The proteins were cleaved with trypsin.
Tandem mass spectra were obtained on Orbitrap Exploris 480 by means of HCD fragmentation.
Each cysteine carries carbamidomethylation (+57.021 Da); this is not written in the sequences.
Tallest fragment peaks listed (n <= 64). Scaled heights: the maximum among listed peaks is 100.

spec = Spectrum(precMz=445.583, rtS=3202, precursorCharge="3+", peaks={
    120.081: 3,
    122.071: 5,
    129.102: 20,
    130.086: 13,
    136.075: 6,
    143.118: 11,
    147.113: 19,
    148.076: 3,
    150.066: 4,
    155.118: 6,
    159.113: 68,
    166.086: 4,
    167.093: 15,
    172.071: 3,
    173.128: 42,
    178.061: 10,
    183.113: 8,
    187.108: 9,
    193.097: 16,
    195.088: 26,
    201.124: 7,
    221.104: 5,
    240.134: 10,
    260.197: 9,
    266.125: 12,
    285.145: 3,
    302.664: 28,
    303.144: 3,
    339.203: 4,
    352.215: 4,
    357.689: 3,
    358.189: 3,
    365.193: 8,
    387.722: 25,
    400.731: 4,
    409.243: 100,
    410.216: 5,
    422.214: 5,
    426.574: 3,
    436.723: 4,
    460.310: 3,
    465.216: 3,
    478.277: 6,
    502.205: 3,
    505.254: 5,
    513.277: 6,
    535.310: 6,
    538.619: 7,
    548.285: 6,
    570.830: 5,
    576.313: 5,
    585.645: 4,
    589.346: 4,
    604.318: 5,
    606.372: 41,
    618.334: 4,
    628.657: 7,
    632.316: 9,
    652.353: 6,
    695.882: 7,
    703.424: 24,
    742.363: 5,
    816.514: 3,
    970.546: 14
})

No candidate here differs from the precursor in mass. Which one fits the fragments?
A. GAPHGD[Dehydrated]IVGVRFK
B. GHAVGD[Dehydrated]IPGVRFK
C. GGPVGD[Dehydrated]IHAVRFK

Candidate B: GHAVGD[Dehydrated]IPGVRFK. Matches among the b and y ions: 3 for A, 13 for B and 2 for C.

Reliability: high
Fragment matches: 120.08 immonium F; 129.10 y1-H2O; 130.09 y1-NH3; 147.11 y1; 167.09 a2; 195.09 b2; 266.13 b3; 352.22 y6²⁺; 365.19 b4; 422.21 b5; 426.57 y12³⁺; 535.31 y10²⁺; 570.83 y11²⁺; 589.35 y5-NH3; 604.32 a7; 606.37 y5; 632.32 b7; 703.42 y6; 816.51 y7; 970.55 y9